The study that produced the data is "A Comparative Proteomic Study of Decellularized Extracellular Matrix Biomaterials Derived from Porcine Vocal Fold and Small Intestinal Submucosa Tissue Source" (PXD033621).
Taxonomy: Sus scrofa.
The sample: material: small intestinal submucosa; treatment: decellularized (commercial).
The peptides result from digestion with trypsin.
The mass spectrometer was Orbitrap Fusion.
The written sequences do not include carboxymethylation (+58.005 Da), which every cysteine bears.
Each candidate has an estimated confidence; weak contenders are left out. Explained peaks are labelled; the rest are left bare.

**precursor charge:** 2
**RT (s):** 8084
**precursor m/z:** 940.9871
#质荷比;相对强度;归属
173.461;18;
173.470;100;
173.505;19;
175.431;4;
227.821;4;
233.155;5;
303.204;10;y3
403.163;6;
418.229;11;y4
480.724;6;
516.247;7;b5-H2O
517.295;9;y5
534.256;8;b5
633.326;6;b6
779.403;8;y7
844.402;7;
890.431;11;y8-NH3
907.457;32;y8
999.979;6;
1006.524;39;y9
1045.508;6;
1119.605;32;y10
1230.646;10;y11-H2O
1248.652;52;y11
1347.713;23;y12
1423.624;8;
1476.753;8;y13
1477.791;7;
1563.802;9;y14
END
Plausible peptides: {"LGFSEVELVQM[+31.9898]VVDGVK": "85%", "none of these": "15%"}
Error: -0.2 ppm | Intensity explained: 59% | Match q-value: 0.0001 | Source protein: Creatine kinase B-type (CKB, Q29594) | Location: 342-358 | Precursor neutral mass: 1879.960 Da